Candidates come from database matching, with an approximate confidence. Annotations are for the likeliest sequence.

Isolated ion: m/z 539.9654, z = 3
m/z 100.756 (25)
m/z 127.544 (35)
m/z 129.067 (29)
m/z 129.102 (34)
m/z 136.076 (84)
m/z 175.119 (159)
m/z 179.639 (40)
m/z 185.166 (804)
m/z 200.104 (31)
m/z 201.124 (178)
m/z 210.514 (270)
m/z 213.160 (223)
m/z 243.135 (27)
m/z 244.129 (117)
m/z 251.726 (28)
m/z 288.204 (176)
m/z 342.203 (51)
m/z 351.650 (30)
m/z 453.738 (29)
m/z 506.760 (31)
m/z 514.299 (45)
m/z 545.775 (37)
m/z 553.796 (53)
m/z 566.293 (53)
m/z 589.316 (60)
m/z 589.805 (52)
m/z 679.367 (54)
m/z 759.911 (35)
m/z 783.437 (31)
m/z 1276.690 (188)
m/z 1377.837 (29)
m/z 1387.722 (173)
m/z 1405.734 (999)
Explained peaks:
m/z 175.119: y1 +R
m/z 288.204: y2 +L
m/z 553.796: y10^2
m/z 589.316: y11^2 +A
m/z 1276.690: y12 +V
m/z 1405.734: y13 +E
m/z 759.911: y14^2 +I
m/z 213.160: b2 +VI
m/z 342.203: b3 +E
m/z 1387.722: y13-18
m/z 185.166: a2
m/z 201.124: int(SL)
m/z 243.135: int(IE)
Peptide call: VIEVAPSVSLSPELR, carrying a sodium ion in place of a proton (+21.982 Da) at an undetermined site, probability 0.90
Protein match: Pyruvate carboxylase (pyc, Q9KWU4); Residues: 243-257; Protein's organism: Bacillus subtilis; Precursor neutral mass: 1616.874 Da

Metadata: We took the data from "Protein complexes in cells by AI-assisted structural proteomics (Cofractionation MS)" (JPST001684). The material is from Bacillus subtilis subsp. subtilis str. 168. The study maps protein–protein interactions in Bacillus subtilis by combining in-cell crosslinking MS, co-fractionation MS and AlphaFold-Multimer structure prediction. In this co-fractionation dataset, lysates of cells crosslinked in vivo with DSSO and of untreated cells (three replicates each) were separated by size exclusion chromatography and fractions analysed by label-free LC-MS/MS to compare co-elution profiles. The sample: strain: 168. The digesting enzyme was trypsin. The instrument used was Q Exactive.